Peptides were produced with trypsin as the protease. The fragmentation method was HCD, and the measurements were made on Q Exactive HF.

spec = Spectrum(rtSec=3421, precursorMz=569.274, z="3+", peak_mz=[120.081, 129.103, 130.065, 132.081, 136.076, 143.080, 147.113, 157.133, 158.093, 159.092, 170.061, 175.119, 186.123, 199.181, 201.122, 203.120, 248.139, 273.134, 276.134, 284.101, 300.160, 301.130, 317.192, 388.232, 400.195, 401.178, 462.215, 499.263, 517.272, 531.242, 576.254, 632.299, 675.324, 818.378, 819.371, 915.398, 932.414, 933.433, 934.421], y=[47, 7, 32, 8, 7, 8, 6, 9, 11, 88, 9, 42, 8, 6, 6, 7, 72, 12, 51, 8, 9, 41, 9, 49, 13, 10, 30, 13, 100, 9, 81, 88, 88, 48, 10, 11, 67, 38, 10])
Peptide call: (+57.02)-AFWNVVNWDEAAAR
Match confidence: likely, 75%
Not ruled out: other (long shot, 25%)
Observed mass: 1704.800 Da
Interpreted peaks: 175.12 is y1 | 317.19 is y3 | 388.23 is y4 | 517.27 is y5 | 632.30 is y6 | 818.38 is y7 | 932.41 is y8 | 276.13 is b2 | 462.22 is b3 | 576.25 is b4 | 675.32 is b5 | 158.09 is y1-NH3 | 499.26 is y5-H2O | 401.18 is y7-NH3++ | 915.40 is y8-NH3 | 248.14 is a2 | 143.08 is int(AA) | 273.13 is int(WN-CO) | 301.13 is int(WN) | 400.20 is int(WNV) | 120.08 is Imm-F | 159.09 is Imm-W